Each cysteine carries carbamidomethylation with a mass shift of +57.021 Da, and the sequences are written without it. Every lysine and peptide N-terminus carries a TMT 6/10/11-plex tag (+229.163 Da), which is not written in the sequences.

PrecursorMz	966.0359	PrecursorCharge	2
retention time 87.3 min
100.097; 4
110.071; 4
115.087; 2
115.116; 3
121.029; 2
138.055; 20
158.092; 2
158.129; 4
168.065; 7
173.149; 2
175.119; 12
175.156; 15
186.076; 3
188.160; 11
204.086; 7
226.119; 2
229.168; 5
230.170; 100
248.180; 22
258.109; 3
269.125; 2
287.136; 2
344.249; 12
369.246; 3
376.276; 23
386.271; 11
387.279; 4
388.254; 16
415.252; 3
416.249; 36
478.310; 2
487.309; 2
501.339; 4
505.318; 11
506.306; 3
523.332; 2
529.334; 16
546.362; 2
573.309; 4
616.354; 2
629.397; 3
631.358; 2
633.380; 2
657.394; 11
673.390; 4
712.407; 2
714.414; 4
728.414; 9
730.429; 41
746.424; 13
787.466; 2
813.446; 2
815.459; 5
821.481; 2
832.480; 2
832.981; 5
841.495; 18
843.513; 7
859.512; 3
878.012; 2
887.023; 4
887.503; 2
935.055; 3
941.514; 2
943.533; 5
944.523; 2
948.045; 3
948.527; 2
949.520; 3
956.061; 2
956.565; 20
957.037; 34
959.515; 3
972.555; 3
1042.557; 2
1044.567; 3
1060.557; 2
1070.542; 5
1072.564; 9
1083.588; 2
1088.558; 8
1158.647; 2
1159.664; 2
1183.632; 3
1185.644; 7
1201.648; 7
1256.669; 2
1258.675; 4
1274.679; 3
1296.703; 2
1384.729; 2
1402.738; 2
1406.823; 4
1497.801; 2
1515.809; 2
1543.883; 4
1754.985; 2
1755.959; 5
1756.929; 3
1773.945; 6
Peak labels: no assignments
Top candidate: unassigned

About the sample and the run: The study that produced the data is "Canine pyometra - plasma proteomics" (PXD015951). Sample origin: Canis lupus familiaris. Sample conditions: material: blood plasma. Proteolysis: trypsin. Instrument: Q Exactive Plus.